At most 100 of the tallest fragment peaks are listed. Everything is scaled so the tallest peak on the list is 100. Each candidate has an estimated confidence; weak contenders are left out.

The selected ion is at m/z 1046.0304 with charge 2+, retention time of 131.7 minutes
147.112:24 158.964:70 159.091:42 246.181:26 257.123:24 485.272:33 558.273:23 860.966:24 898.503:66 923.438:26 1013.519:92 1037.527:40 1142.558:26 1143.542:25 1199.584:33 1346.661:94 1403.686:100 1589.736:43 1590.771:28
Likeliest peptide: RLALESIDDEGFGWQQVK
Probability correct: 99%
Close rivals: n/a
Chemical formula: C93H143N25O30; Calculated mass: 2090.0433 Da; Precursor error: +1.4 ppm; Intensity explained: 80%; Species: Saccharomyces cerevisiae; Neutral mass: 2090.046 Da
Explained peaks: 147.112 [y1], 246.181 [y2], 898.503 [b8], 1013.519 [b9], 1142.558 [b10], 1199.584 [b11], 1346.661 [b12], 1403.686 [b13], 1589.736 [b14], 923.438 [b16(2+)], 485.272 [y4-NH3], 1037.527 [precursor-NH3(2+)], 257.123 [internal QQ], 159.091 [imm W]

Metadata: The sample was prepared from Saccharomyces cerevisiae. Conditions of this sample: material: whole cell lysate, affinity pulldown eluate; medium: YPD; time: mid-exponential phase. The peptides result from digestion with trypsin. The data come from Q Exactive.